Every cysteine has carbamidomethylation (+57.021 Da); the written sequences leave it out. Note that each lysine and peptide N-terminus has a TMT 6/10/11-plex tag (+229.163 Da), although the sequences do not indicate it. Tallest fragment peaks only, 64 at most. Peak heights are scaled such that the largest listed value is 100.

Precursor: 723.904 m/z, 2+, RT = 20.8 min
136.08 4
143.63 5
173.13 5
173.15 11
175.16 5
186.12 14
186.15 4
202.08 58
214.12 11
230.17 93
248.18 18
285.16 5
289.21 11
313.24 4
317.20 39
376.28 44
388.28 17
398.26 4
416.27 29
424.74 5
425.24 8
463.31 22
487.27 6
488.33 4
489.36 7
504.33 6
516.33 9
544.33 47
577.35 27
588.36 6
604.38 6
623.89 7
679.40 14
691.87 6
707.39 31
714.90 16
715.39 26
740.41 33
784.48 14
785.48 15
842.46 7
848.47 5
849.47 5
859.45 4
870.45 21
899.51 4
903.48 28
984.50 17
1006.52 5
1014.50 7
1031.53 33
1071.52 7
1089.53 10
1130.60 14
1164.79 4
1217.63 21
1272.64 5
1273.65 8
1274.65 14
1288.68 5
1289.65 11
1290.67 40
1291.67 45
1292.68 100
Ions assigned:
* 376.28 = y1 +K
* 463.31 = y2 +S
* 577.35 = y3 +N
* 740.41 = y4 +Y
* 903.48 = y5 +Y
* 1031.53 = y6 +Q
* 1130.60 = y7 +V
* 317.20 = b1 +S
* 416.27 = b2 +V
* 544.33 = b3 +Q
* 707.39 = b4 +Y
* 870.45 = b5 +Y
* 984.50 = b6 +N
* 1071.52 = b7 +S
* 1014.50 = y6-NH3
* 398.26 = b2-H2O
* 289.21 = a1
* 388.28 = a2
* 516.33 = a3
* 679.40 = a4
* 842.46 = a5
* 714.90 = p-H2O^2
* 715.39 = p-NH3^2
* 136.08 = immonium Y
* 230.17 = tag ion
Ranking:
1. SVQYYNSK, secure
Modified residues: only the fixed ones
Elemental formula: C60[13C]8H105N13[15N]2O19
Theoretical neutral mass: 1445.7920 Da
Share of listed intensity explained: 54%
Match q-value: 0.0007
From protein: TonB-dependent receptor (EU348_09340, A0A411DM63)
Residues: 249-256
Observed mass: 1445.793 Da
Peptide ends: one end was not made by the enzyme
Order taken from the database: none

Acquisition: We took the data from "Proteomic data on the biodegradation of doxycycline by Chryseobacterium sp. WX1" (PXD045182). Taxon: Chryseobacterium sp. P567. Digestion protease: trypsin. Acquisition details: instrument Orbitrap Exploris 480, fragmentation HCD.